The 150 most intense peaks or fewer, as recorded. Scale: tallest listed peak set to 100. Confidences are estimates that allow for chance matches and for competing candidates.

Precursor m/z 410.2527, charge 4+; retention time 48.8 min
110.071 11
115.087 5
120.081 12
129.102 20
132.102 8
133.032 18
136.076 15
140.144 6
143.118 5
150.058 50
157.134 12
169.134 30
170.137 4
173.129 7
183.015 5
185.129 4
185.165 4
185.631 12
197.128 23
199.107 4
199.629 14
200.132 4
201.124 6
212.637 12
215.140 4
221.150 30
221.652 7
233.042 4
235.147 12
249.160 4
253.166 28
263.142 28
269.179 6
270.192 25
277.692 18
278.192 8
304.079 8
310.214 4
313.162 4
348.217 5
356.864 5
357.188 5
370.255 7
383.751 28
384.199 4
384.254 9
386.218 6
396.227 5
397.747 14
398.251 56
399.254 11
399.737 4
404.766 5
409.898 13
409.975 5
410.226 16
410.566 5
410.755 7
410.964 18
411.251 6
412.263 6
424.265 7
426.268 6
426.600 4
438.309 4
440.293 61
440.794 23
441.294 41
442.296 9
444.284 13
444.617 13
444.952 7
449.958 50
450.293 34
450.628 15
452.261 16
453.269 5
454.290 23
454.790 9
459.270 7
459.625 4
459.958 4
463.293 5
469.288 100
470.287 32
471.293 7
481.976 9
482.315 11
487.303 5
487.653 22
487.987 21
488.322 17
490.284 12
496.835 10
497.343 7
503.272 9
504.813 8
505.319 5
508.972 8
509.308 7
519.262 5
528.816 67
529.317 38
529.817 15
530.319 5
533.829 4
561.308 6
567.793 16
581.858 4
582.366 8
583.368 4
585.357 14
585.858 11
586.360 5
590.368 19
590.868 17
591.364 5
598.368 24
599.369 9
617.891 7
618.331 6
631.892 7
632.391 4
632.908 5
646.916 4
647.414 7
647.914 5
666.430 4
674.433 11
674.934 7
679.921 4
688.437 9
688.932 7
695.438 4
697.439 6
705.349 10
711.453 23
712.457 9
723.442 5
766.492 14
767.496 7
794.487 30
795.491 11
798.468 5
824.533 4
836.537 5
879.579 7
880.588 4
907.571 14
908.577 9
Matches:
- LRQAIAERIKPVLM: 0.99
Mods: none
Formula: C73H132N22O18S
Calculated mass: 1636.9811 Da
Error: +0.4 ppm
Share of listed intensity explained: 37%
Bonds covered: 9 of 13
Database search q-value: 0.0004
From protein: Elongation factor 2 (EEF2, P13639)
Species: Homo sapiens
Neutral mass: 1636.982 Da
Stretches of unproven order: A6-K10
Interpreted peaks:
- 150.058: y1
- 199.629: b3 2+
- 200.132: b3 2+ 13C
- 235.147: b4 2+
- 253.166: b2-NH3
- 263.142: y2
- 270.192: b2
- 310.214: PVL internal
- 357.188: AER internal
- 370.255: a3
- 398.251: b3
- 399.254: b3 13C
- 426.268: b11 3+
- 426.600: b11 3+ 13C
- 438.309: IKPV internal
- 441.294: a4
- 442.296: a4 13C
- 452.261: b4-NH3
- 469.288: b4
- 470.287: b4 13C
- 471.293: b4 13C2
- 508.972: y13 3+
- 509.308: y13 3+ 13C
- 528.816: y9 2+
- 529.317: y9 2+ 13C
- 529.817: y9 2+ 13C2
- 530.319: y9 2+ 13C3
- 581.858: b10-NH3 2+
- 582.366: b5
- 583.368: b5 13C
- 585.357: y10 2+
- 585.858: y10 2+ 13C
- 586.360: y10 2+ 13C2
- 590.368: b10 2+
- 590.868: b10 2+ 13C
- 591.364: b10 2+ 13C2
- 679.921: b12-NH3 2+
- 688.437: b12 2+
- 688.932: b12 2+ 13C

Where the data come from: Organisms in this study: Escherichia coli and Homo sapiens. The sample: strain: A549; material: cells. The analysis was done without digesting the sample with a protease. Acquired on Orbitrap Exploris 480 with HCD.